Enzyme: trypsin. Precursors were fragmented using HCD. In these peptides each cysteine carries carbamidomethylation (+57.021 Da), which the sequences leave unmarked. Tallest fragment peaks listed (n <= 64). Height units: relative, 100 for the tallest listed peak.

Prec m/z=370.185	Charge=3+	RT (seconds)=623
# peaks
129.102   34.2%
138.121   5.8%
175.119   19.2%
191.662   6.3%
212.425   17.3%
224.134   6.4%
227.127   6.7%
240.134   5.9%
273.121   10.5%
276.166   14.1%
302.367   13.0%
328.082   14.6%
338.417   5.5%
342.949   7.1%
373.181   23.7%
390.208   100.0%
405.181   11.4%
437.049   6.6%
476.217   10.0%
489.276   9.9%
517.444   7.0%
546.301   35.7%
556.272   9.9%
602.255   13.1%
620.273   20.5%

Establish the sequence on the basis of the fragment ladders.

Charge 3+ and m/z 370.185 put the neutral mass of the precursor at 1107.533 Da.

Take water plus a proton (19.018) as the start and read the y series from the C-terminus:
y1 175.119: +156.101 = R
y2 276.166: +101.047 = T
y3 390.208: +114.042 = N
y4 489.276: +99.068 = V
y5 546.301: +57.025 = G
The gap from the last y ion to the whole peptide (MH+) is 562.24, which corresponds to an unresolved gap

b ladder (N-terminus first), start = proton (1.007):
b(n) 405.181: +404.174 = an unresolved gap
b(n) 476.217: +71.036 = A
b(n) 620.273: +144.056 = possibly G + S (order not shown)

The complement of y 546.301 lies 87.03 from b 476.217: S

Putting the steps together: [404.174]ASGVNTR. This is not a full sequence.

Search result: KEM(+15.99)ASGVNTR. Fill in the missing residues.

KEM(+15.99) accounts for the 404.174 gap (calc. 404.173).
Its calculated mass is 1107.534 Da, and the precursor gives 1107.533.

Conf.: 0.99
Ions assigned:
175.119	y1
276.166	y2
390.208	y3
489.276	y4
546.301	y5
405.181	b3
476.217	b4
620.273	b6
373.181	y3-17
240.134	b2-18
273.121	b5-18(2+)
556.272	b6-64
602.255	b6-18